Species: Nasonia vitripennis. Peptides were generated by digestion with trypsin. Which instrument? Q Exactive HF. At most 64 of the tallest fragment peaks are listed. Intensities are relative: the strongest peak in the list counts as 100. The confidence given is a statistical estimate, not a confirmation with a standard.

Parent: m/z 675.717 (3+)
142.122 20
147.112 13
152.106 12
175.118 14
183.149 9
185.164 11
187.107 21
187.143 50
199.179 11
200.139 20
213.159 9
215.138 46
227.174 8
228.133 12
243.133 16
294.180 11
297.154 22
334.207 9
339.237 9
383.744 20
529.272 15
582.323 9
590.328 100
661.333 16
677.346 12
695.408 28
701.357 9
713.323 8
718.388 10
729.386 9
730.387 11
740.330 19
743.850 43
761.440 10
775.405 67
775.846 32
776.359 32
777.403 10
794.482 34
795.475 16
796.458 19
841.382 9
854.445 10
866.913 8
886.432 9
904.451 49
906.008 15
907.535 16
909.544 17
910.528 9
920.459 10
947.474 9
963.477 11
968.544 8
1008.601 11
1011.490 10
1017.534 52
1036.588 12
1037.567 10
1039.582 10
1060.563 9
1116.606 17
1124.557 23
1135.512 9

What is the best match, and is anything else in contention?
LTPLKDQIVLEGQPAQFK
How sure: near certain

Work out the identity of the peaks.
147.112 (y1), 294.180 (y2), 590.328 (y5), 718.388 (y6), 775.405 (y7), 904.451 (y8), 1017.534 (y9), 1116.606 (y10), 906.008 (y16²⁺), 215.138 (b2), 796.458 (b7), 909.544 (b8), 1008.601 (b9), 701.357 (y6-NH3), 886.432 (y8-H2O), 187.143 (a2), 185.164 (internal-IV-CO), 213.159 (internal-IV), 243.133 (internal-LE), 297.154 (internal-QPA), 339.237 (internal-PLK), 582.323 (internal-PLKDQ), 695.408 (internal-PLKDQI)

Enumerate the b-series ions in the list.
b2, b7, b8 and b9.

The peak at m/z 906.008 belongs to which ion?
m/z 906.008 corresponds to y16²⁺, i.e. the last 16 residues (PLKDQIVLEGQPAQFK), charge 2+.

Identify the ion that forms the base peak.
m/z 590.328 is labelled y5, which refers to the last 5 residues (PAQFK), charge 1+.